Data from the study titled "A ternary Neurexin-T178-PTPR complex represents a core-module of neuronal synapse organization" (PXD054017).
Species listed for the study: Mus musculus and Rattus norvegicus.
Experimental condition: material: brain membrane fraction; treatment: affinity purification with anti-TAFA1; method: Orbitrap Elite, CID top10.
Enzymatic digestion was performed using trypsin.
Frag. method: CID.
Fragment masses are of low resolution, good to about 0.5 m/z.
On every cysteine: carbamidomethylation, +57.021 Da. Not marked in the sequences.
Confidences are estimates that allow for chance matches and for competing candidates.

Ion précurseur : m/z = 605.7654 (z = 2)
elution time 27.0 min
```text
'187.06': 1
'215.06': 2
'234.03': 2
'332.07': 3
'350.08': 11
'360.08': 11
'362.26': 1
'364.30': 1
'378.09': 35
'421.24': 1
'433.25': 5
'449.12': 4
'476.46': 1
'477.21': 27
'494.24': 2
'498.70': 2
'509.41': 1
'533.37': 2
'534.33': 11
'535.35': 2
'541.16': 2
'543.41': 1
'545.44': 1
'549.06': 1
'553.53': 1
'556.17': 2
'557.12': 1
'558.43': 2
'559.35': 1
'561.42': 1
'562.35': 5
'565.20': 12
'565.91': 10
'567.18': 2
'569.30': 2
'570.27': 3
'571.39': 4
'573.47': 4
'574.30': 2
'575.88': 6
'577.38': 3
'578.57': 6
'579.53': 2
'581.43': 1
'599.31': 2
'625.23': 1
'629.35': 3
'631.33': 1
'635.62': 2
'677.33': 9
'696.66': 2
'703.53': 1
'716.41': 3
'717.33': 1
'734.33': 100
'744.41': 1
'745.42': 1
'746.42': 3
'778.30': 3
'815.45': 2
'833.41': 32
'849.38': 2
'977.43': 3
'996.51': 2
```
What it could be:
1) Q[Deamidated]SDTEDGSSKR 85%
Mods: deamidation on Q1
Elemental formula: C45H75N15O24
Monoisotopic mass: 1209.5109 Da
Precursor mass error: +4.4 ppm
Matched intensity: 46%
Observed mass: 1209.516 Da
Order taken from the database: Q1-D3, S8-R11
Peaks accounted for: 332.07 = b3, 433.25 = b4, 477.21 = y4, 534.33 = y5, 535.35 = y5+i, 562.35 = b5, 677.33 = b6, 716.41 = b7-H2O, 734.33 = b7, 778.30 = y7, 977.43 = y9-NH3